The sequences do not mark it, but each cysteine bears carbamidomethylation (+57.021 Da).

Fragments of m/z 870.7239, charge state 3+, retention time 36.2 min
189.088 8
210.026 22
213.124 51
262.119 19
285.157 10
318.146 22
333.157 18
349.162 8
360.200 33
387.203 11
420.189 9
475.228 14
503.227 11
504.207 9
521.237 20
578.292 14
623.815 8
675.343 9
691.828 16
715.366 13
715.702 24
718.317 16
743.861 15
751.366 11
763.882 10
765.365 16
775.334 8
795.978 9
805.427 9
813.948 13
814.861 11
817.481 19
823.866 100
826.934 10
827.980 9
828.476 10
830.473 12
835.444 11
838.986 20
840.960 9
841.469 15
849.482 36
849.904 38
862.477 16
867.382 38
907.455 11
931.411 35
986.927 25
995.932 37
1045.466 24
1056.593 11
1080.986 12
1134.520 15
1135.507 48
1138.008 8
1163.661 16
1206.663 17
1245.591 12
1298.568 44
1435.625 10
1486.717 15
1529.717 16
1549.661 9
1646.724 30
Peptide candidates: {"TSFNAVEGASPGGHYSN[Ammonia-loss]EFTVDNAR": "medium"}
Observed mass: 2609.150 Da
Explained peaks: {"360.200": "y3", "475.228": "y4", "675.343": "y6", "1135.507": "y10", "1298.568": "y11", "1435.625": "y12", "718.317": "y12²⁺", "1549.661": "y14", "775.334": "y14²⁺", "1646.724": "y15", "823.866": "y15²⁺", "867.382": "y16²⁺", "931.411": "y18²⁺", "995.932": "y19²⁺", "1045.466": "y20²⁺", "1080.986": "y21²⁺", "1138.008": "y22²⁺", "189.088": "b2", "521.237": "b5", "814.861": "y15-H2O²⁺", "986.927": "y19-H2O²⁺", "318.146": "b3-H2O", "503.227": "b5-H2O", "504.207": "b5-NH3", "262.119": "int FN", "285.157": "int NAV", "333.157": "int FNA", "349.162": "int PGGH", "420.189": "int SFNA"}

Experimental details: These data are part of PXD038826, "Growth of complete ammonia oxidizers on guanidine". Sample origin: Candidatus Nitrospira inopinata. Digestion: trypsin. Which instrument and fragmentation? Q Exactive HF and HCD.